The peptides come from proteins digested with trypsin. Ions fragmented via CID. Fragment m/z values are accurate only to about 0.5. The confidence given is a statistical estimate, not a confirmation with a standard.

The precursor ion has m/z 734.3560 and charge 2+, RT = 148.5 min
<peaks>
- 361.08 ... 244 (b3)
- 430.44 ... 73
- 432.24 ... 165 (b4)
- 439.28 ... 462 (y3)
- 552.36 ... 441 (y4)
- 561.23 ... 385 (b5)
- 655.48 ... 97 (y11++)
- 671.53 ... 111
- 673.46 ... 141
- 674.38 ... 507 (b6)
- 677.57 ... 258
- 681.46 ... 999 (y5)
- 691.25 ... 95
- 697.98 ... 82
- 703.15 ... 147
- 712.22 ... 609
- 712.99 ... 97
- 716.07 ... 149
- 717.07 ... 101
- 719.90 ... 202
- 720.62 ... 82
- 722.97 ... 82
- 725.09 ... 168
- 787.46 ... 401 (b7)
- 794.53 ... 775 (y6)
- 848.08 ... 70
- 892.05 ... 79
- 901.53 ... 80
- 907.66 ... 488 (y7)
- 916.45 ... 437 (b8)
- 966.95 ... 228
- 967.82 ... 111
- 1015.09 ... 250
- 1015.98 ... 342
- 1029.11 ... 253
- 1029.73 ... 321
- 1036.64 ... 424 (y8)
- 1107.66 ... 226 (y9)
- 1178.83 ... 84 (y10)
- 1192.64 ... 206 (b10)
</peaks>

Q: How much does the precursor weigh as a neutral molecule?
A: By the relation M = (m/z − 1.00728) × 2, M is 1466.697 Da.

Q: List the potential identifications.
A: {"(+43.01)-DMAAEIIELYEK": 0.90}

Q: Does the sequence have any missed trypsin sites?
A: No missed sites.

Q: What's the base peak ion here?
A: The ion y5 gives the peak at m/z 681.46; it corresponds to the last 5 residues (ELYEK), charge 1+.

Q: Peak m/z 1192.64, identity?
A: The m/z 1192.64 peak is b10, meaning the first 10 residues (DMAAEIIELY), charge 1+.

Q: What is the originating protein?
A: Lichenan-specific phosphotransferase enzyme IIA component (licA, P46319), residues 90 to 101.